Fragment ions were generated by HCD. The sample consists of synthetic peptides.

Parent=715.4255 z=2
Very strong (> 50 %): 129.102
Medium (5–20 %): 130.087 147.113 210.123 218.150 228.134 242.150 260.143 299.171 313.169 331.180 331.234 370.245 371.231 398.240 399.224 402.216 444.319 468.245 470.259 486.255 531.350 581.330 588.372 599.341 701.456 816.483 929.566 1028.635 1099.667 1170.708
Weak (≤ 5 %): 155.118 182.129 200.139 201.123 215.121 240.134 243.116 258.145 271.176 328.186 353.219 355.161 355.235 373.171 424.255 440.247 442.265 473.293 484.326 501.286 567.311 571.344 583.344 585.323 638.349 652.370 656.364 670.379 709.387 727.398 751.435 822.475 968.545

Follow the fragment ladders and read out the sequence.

Precursor record: m/z 715.4255 | charge 2+ | neutral mass 1428.836 Da.

The y ions, taken from the C-terminus, build up from water plus a proton (19.018):
y1 147.113: +128.095 = K
y2 218.150: +71.037 = A
y3 331.234: +113.084 = L/I
y4 444.319: +113.085 = L/I
y5 531.350: +87.031 = S
y6 588.372: +57.022 = G
y7 701.456: +113.084 = L/I
y8 816.483: +115.027 = D
y9 929.566: +113.083 = L/I
y10 1028.635: +99.069 = V
y11 1099.667: +71.032 = A
y12 1170.708: +71.041 = A
Last y -> MH+ (whole peptide): 259.14 = perhaps K + M (order unknown)

The b ladder begins at 1.007 (a proton) and is read from the N-terminus:
b2 260.143: +259.136 = perhaps K + M (order unknown)
b3 331.180: +71.037 = A
b4 402.216: +71.036 = A
b5 501.286: +99.070 = V

These singly charged ions give only part of the sequence: [gap 259.136]AAVLDLGSLLAK. L = Leu or Ile.

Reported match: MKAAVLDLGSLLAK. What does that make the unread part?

259.136 Da is MK, whose residues add up to 259.135.
Whole peptide: calculated 1428.837 Da, measured 1428.836.

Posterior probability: 0.99
Annotation: 147.113 y1, 218.150 y2, 331.234 y3, 444.319 y4, 531.350 y5, 588.372 y6, 701.456 y7, 816.483 y8, 929.566 y9, 1028.635 y10, 1099.667 y11, 1170.708 y12, 260.143 b2, 331.180 b3, 402.216 b4, 501.286 b5, 129.102 y1-H2O, 130.087 y1-NH3, 200.139 y2-H2O, 201.123 y2-NH3, 571.344 y6-NH3, 243.116 b2-NH3, 313.169 b3-H2O, 473.293 a5, 240.134 internal LGS-H2O, 242.150 internal AAV, 258.145 internal LGS, 271.176 internal KAA, 328.186 internal VLD, 355.235 internal AAVL, 370.245 internal KAAV, 371.231 internal LGSL, 373.171 internal DLGS, 399.224 internal AVLD